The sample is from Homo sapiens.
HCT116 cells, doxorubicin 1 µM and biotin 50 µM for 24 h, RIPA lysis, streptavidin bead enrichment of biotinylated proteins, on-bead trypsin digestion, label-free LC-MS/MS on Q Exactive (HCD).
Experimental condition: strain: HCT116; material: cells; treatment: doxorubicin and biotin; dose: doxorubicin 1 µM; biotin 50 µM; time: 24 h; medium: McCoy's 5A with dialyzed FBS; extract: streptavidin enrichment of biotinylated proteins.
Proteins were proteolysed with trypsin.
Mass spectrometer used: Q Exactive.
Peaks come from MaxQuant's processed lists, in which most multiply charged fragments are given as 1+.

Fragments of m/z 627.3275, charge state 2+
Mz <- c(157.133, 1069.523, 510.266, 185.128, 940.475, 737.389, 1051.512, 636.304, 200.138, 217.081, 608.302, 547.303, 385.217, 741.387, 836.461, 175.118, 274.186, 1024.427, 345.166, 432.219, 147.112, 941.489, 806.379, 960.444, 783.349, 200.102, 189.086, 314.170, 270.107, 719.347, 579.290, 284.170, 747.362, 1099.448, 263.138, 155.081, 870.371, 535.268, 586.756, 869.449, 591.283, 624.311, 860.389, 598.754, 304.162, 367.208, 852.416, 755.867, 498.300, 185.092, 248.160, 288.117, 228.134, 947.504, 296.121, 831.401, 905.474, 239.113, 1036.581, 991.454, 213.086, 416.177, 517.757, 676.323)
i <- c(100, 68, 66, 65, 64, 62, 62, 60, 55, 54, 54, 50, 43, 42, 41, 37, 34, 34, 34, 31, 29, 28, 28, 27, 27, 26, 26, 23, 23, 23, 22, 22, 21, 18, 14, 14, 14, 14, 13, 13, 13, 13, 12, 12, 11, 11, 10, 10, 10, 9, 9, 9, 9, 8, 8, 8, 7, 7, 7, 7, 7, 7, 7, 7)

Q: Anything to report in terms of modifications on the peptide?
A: Modifications to report: none.

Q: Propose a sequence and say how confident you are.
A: ALEAQNEIHTK, 99%

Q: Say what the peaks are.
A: 147.11 (y1+), 248.16 (y2+), 385.22 (y3+), 498.30 (y4+), 741.39 (y6+), 940.48 (y8+), 1069.52 (y9+), 535.27 (y9++), 185.13 (b2+), 314.17 (b3+), 367.21 (y3-H2O+), 1051.51 (y9-H2O+), 852.42 (b8-NH3+), 157.13 (a2+)

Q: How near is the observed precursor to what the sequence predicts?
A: Taking 627.3279 as the calculated m/z, the error equals -0.6 ppm.

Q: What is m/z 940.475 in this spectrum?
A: The annotation at m/z 940.475 is y8+, which stands for the last 8 residues (AQNEIHTK), charge 1+.